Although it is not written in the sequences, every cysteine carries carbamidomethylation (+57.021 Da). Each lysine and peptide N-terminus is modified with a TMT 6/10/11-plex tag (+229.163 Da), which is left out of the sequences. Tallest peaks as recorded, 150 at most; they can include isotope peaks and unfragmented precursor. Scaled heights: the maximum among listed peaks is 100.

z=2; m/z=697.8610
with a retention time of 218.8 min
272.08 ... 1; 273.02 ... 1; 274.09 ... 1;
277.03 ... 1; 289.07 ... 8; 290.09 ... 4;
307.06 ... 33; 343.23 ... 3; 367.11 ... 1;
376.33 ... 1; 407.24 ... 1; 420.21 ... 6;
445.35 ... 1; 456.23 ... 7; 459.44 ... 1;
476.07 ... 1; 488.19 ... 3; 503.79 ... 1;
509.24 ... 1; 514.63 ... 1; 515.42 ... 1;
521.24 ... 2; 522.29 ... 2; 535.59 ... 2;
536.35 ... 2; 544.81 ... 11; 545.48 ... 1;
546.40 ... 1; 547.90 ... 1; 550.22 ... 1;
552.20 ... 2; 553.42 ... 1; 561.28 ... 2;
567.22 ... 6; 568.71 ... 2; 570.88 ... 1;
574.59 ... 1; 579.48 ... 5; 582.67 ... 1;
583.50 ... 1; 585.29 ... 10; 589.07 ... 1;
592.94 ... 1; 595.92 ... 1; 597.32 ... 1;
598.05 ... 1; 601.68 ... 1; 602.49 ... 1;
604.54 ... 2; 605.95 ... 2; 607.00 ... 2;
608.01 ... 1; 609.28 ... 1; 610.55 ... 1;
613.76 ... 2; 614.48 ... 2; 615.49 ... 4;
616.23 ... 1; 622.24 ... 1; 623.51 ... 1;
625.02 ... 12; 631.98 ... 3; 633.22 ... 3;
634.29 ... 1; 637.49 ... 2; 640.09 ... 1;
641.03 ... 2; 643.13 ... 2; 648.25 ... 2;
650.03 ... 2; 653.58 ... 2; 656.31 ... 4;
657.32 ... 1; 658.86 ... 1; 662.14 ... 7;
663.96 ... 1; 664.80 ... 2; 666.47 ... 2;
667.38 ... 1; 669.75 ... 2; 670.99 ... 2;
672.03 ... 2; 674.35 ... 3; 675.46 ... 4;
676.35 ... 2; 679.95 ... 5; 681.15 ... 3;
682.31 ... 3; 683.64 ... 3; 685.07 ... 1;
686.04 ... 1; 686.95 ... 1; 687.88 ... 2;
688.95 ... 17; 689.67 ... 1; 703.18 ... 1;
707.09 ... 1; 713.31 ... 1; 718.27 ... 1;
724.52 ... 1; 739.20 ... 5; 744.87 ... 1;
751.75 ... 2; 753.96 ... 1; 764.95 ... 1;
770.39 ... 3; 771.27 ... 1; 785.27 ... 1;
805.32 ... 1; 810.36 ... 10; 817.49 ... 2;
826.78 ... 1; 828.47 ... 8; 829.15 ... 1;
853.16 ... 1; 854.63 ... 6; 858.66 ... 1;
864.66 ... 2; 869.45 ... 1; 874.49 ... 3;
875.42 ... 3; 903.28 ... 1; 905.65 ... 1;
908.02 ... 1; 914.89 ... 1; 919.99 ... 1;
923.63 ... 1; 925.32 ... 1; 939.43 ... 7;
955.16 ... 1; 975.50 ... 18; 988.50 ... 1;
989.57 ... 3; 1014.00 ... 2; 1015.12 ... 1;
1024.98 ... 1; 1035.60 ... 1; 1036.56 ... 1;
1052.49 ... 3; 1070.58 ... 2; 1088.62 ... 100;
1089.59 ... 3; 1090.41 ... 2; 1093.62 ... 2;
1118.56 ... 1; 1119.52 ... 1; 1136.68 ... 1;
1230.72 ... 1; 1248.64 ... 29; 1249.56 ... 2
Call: LLEAGDFICQ
How sure: 0.99
Mods: only the fixed ones
Calculated monoisotopic mass: 1393.7114 Da
Precursor mass error: -2.9 ppm
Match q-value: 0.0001
Precursor neutral mass: 1393.707 Da
Order not fixed by the main ion series: none
Matched peaks:
307.06  y2
420.21  y3
567.22  y4
682.31  y5
739.20  y6
810.36  y7
939.43  y8
1052.49  y9
343.23  b1
456.23  b2
585.29  b3
656.31  b4
828.47  b6
975.50  b7
1088.62  b8
1248.64  b9
289.07  y2-H2O
1070.58  b8-H2O
688.95  prec-H2O++
657.32  b4 isotope
1089.59  b8 isotope
1249.56  b9 isotope

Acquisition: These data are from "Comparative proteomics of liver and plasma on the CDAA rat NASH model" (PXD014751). Species of origin: Rattus norvegicus. Sample details: strain: Han Wistar (RjHan:WI); time: 12 weeks on diet; diet: CDAA and CSAA animals mixed in one TMT plex. The peptides result from digestion with trypsin. Fragmentation by CID; spectra measured on Orbitrap Fusion Lumos. The fragment scans are low resolution (about ±0.5 m/z).